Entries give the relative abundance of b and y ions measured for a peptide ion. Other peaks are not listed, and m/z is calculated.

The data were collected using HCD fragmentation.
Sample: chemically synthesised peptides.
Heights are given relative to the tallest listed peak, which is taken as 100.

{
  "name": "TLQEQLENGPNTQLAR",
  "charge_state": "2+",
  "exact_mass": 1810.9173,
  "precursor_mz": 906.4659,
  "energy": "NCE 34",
  "peakList": [[175.119, 34, "y1"], [215.139, 27, "b2"], [246.156, 25, "y2"], [343.198, 29, "b3"], [359.240, 21, "y3"], [472.240, 19, "b4"], [487.299, 17, "y4"], [588.346, 14, "y5"], [600.299, 8, "b5"], [799.442, 43, "y7"], [856.464, 75, "y8"], [970.506, 86, "y9"], [1099.549, 100, "y10"], [1212.633, 72, "y11"], [1340.692, 30, "y12"], [1469.734, 40, "y13"]]
}

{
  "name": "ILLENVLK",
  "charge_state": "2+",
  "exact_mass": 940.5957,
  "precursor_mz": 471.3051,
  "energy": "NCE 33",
  "peakList": [[147.113, 23, "y1"], [227.175, 29, "b2"], [260.197, 17, "y2"], [359.265, 7, "y3"], [473.308, 16, "y4"], [602.351, 27, "y5"], [715.435, 100, "y6"], [828.519, 39, "y7"]]
}

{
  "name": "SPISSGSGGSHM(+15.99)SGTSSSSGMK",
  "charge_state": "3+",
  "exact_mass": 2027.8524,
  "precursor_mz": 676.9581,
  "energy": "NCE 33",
  "peakList": [[185.092, 92, "b2"], [385.208, 28, "b4"], [822.833, 39, "y18²⁺"], [866.349, 100, "y19²⁺"], [922.891, 45, "y20²⁺"]]
}

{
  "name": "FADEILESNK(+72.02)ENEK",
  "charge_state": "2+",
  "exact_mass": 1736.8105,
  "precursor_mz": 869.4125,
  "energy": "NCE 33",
  "peakList": [[147.113, 41, "y1"], [219.113, 32, "b2"], [334.140, 50, "b3"], [390.198, 21, "y3"], [463.182, 43, "b4"], [719.357, 13, "y5"], [833.400, 16, "y6"], [920.432, 53, "y7"], [1019.468, 17, "b9"], [1049.475, 52, "y8"], [1162.559, 100, "y9"], [1275.643, 19, "y10"]]
}